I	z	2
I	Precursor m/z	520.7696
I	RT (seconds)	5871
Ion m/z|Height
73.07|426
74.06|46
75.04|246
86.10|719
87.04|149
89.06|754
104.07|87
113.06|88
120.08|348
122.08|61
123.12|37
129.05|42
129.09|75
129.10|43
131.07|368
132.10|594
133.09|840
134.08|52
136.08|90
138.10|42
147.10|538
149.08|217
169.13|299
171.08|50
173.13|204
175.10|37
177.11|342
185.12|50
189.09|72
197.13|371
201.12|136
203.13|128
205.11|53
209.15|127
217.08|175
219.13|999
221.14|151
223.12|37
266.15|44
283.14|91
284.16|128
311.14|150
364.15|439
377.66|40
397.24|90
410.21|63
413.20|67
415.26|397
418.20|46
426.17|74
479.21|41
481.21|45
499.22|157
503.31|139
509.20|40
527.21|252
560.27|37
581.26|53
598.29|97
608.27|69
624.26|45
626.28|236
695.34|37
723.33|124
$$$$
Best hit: TDFYVPVSL
Estimated confidence: almost certain, 99%
Monoisotopic mass: 1039.5226 Da; Intensity explained: 45%; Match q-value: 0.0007; Source protein: Arylsulfatase A (ARSA, P15289); Species: Homo sapiens; Neutral mass: 1039.525 Da; Order not shown by the fragments: T1-D2
Assignments: 74.06 [a1] | 86.10 [imm L/I] | 120.08 [imm F] | 132.10 [y1] | 136.08 [imm Y] | 189.09 [a2] | 201.12 [y2-H2O] | 217.08 [b2] | 219.13 [y2] | 266.15 [PVS-H2O internal] | 284.16 [PVS internal] | 364.15 [b3] | 397.24 [y4-H2O] | 410.21 [FYV internal] | 415.26 [y4] | 426.17 [DFY internal] | 499.22 [a4] | 509.20 [b4-H2O] | 527.21 [b4] | 598.29 [a5] | 608.27 [b5-H2O] | 626.28 [b5] | 695.34 [a6] | 723.33 [b6]

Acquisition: The sample under study is from Homo sapiens. Conditions of this sample: strain: HMy2.C1R transfected with HLA-B*40:02; material: B lymphoblastoid cells; extract: HLA class I-bound peptides (W6/32 immunoaffinity, acid elution). Which protease was used? None; the peptides were measured undigested. Peptides were fragmented with HCD and the spectra were recorded on Q Exactive.